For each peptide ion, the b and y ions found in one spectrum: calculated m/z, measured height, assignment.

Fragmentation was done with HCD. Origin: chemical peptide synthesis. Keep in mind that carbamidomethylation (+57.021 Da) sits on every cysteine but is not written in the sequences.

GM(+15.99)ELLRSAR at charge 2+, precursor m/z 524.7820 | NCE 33
175.119	100	y1
205.064	28	b2
245.148	3	y4++
246.156	12	y2
301.690	5	y5++
333.188	37	y3
334.107	25	b3
358.232	79	y6++
422.754	26	y7++
447.191	7	b4
489.289	5	y4
496.271	12	y8++
560.275	2	b5
602.373	6	y5
715.457	2	y6
716.376	4	b6
803.408	2	b7
844.500	2	y7
874.445	16	b8

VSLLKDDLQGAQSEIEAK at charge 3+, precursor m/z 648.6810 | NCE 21
147.113	9	y1
187.108	40	b2
218.150	20	y2
300.192	13	b3
347.193	15	y3
386.216	2	b7++
402.709	28	y7++
413.276	15	b4
438.227	15	y8++
442.758	8	b8++
460.277	14	y4
466.738	22	y9++
506.787	55	b9++
530.767	33	y10++
535.298	49	b10++
570.817	33	b11++
587.309	6	y11++
589.319	19	y5
634.846	31	b12++
644.823	1	y12++
676.351	90	y6
678.362	19	b13++
742.883	8	b14++
766.384	22	y14++
771.425	12	b7
799.425	5	b15++
804.410	85	y7
822.926	34	y15++
863.947	7	b16++
875.447	18	y8
879.468	71	y16++
884.509	44	b8
922.984	40	y17++
932.468	100	y9
1012.567	31	b9
1060.527	5	y10
1069.589	9	b10
1140.626	13	b11
1484.759	1	b14

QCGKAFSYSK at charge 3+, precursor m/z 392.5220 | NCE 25
147.113	21	y1
199.108	5	y3++
234.145	46	y2
242.624	8	y4++
289.096	3	b2
316.158	9	y5++
346.118	2	b3
346.663	1	b6++
351.676	1	y6++
397.208	34	y3
415.724	7	y7++
444.235	53	y8++
474.213	1	b4
484.240	100	y4
515.227	14	b9++
524.250	27	y9++
545.250	1	b5
631.309	33	y5
702.346	33	y6
830.441	1	y7
887.462	1	y8